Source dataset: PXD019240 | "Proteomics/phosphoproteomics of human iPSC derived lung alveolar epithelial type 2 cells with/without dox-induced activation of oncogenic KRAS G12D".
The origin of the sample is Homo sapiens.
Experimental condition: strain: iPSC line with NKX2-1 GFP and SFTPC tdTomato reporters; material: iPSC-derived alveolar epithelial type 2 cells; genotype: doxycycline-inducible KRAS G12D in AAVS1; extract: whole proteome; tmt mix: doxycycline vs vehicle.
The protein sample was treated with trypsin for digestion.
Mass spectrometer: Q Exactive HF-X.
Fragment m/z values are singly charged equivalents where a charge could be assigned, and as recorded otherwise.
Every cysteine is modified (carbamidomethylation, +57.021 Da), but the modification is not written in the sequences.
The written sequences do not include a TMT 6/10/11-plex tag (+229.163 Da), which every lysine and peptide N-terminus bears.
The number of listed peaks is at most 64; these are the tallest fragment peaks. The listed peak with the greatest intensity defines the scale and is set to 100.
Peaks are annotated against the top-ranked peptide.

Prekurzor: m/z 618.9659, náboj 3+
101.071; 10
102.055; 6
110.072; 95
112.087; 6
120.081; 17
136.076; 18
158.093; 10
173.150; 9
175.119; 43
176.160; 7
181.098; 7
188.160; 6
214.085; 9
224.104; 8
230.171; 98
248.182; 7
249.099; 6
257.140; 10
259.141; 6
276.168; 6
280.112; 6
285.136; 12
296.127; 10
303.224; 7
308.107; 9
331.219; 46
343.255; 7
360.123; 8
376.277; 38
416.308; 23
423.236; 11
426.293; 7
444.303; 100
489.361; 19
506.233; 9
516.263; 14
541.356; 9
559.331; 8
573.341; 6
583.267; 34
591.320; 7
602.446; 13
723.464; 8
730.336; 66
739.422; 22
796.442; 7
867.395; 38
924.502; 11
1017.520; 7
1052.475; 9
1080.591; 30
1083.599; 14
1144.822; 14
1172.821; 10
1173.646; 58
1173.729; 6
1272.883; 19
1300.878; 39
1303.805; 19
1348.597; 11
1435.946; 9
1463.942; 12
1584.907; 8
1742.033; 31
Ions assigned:
175.119: y1
276.168: y2
423.236: y3
583.267: y4
730.336: y5
867.395: y6
1052.475: y8
331.219: b1
444.303: b2
541.356: b3
158.093: y1-NH3
259.141: y2-NH3
426.293: b2-H2O
739.422: b5-CH4SO
796.442: b6-CH4SO
924.502: b7-CH4SO
303.224: a1
416.308: a2
257.140: int(HF-CO)
280.112: int(FC-CO)
285.136: int(HF)
308.107: int(FC)
360.123: int(PM[Oxidation]D)
101.071: immonium Q
110.072: immonium H
112.087: immonium R-NH3
120.081: immonium F
230.171: intact tag
Peptide: TIPM[Oxidation]DGQHFCFTR (confident, 99%)
Calculated monoisotopic mass: 1853.8756 Da; Share of listed intensity explained: 59%; Backbone bonds with an ion: 10 of 12; Protein's organism: Homo sapiens; Neutral mass: 1853.876 Da; Stretches of unproven order: M4-D5, G6-Q7